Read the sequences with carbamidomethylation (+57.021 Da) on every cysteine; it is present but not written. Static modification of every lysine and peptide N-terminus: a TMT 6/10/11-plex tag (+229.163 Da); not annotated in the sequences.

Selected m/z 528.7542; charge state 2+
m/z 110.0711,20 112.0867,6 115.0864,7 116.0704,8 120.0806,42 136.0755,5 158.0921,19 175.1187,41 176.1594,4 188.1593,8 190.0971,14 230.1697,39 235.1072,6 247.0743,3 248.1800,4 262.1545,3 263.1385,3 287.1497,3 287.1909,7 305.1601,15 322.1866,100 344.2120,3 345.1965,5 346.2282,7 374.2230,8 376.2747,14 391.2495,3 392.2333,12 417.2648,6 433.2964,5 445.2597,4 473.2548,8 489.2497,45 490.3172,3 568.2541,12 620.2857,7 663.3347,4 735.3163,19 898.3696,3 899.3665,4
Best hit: GSN[Deamidated]MDFR (prob. 0.99)
Mods: deamidation on N3
Theoretical neutral mass: 1055.4909 Da
Mass error: +2.8 ppm
Bonds covered: 6 of 6
From protein: Eukaryotic translation initiation factor 4H (EIF4H, Q15056)
Residues: 192-198
Protein's organism: Homo sapiens
Measured neutral mass: 1055.494 Da
Order taken from the database: none
Annotated peaks: 112.09: imm(R-NH3), 120.08: imm(F), 158.09: y1-NH3, 175.12: y1, 230.17: intact tag, 247.07: int N[Deamidated]M, 287.19: b1, 305.16: y2-NH3, 322.19: y2, 346.23: a2, 374.22: b2, 489.25: b3, 568.25: y4, 620.29: b4, 735.32: b5

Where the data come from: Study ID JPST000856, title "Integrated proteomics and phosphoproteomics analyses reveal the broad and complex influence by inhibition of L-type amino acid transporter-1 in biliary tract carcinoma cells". Sample from Homo sapiens. Conditions of this sample: strain: KKU-213; material: biliary tract cancer cells; extract: whole proteome. Proteolysis: trypsin. The mass spectrometer used for acquisition was Q Exactive.